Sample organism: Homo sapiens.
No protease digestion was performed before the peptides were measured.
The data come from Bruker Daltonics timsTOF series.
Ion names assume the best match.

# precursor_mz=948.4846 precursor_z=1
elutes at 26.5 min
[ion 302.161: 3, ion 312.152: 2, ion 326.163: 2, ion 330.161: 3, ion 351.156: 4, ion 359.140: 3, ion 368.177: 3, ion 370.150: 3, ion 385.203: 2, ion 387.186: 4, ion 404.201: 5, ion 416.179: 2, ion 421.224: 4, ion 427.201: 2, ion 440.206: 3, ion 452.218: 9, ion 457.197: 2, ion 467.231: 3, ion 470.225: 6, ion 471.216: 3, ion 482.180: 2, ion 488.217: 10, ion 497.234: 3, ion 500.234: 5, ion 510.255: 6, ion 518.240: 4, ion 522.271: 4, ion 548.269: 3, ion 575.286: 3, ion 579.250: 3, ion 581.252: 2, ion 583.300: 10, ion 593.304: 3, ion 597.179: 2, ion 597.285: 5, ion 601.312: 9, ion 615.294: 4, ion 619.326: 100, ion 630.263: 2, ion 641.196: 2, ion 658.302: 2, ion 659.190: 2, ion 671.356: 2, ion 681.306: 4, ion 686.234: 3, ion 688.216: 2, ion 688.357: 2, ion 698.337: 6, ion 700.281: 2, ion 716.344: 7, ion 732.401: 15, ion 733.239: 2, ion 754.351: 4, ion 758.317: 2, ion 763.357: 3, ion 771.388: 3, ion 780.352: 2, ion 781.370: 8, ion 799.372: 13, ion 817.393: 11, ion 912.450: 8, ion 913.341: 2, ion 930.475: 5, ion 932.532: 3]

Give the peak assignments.
* 421.224 = y4
* 522.271 = y5
* 619.326 = y6
* 732.401 = y7
* 330.161 = b3
* 615.294 = b6
* 716.344 = b7
* 817.393 = b8
* 601.312 = y6-H2O
* 510.255 = b5-H2O
* 597.285 = b6-H2O
* 698.337 = b7-H2O
* 799.372 = b8-H2O
* 302.161 = a3
* 930.475 = p-H2O
* 387.186 = int. PTST

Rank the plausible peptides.
1) SELPTSTTL (99%)

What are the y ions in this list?
y4, y5, y6 and y7.

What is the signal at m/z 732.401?
What appears at m/z 732.401 is y7, namely the last 7 residues (LPTSTTL), charge 1+.

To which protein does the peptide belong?
Myotubularin-related protein 13 (SBF2, Q86WG5), residues 1090 to 1098.

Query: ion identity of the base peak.
It is y6 at m/z 619.326: the last 6 residues (PTSTTL), charge 1+.